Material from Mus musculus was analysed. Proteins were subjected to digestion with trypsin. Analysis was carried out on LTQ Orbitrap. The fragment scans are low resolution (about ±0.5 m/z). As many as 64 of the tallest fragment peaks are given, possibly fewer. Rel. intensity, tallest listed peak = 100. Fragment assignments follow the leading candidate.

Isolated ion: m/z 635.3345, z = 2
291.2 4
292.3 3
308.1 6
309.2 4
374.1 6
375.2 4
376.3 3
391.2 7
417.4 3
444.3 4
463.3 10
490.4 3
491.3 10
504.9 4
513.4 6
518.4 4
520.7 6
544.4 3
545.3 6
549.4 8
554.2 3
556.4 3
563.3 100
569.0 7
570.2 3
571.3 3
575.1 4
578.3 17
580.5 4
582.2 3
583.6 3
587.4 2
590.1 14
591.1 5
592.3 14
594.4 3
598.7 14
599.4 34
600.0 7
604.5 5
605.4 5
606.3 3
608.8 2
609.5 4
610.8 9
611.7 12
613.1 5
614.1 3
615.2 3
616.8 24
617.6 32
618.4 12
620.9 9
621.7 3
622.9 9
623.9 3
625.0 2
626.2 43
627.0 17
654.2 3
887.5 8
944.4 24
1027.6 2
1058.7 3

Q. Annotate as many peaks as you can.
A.
y7+: 887.5
y8+ +G: 944.4
y10++ +PN: 578.3
b3-H2O+: 308.1
p-H2O++: 626.2

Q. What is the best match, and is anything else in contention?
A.
* NPNGPYPYTLK[Label:13C(6)]: firm

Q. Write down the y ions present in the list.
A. y7, y8 and y10.

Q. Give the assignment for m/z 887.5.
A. At m/z 887.5: y7+, corresponding to the last 7 residues (PYPYTLK), charge 1+.